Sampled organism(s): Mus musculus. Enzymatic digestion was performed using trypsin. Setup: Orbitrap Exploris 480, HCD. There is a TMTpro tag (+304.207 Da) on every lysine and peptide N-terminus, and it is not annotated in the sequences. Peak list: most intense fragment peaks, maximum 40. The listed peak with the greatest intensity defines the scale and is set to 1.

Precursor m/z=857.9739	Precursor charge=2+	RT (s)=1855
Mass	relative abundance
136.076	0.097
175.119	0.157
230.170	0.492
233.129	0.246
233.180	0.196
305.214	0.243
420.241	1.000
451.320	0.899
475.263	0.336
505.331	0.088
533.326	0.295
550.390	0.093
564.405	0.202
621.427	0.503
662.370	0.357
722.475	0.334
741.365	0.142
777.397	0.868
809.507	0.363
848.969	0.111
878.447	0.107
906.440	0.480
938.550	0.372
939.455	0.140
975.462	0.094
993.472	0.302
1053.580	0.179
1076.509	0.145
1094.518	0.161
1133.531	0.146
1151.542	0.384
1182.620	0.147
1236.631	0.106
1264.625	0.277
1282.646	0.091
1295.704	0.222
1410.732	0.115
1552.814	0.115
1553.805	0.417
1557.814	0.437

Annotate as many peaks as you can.
y1 = 451.320; y2 = 564.405; y3 = 621.427; y4 = 722.475; y5 = 809.507; y6 = 938.550; y7 = 1053.580; y8 = 1182.620; y9 = 1295.704; b1 = 420.241; b2 = 533.326; b3 = 662.370; b4 = 777.397; b5 = 906.440; b6 = 993.472; b7 = 1094.518; b8 = 1151.542; b9 = 1264.625; b6-H2O = 975.462; b7-H2O = 1076.509; b8-H2O = 1133.531; a2 = 505.331; a5 = 878.447; a9 = 1236.631; precursor-H2O++ = 848.969; tag ion = 305.214

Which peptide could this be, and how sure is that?
- DIEDESTGLK (confidence 99%)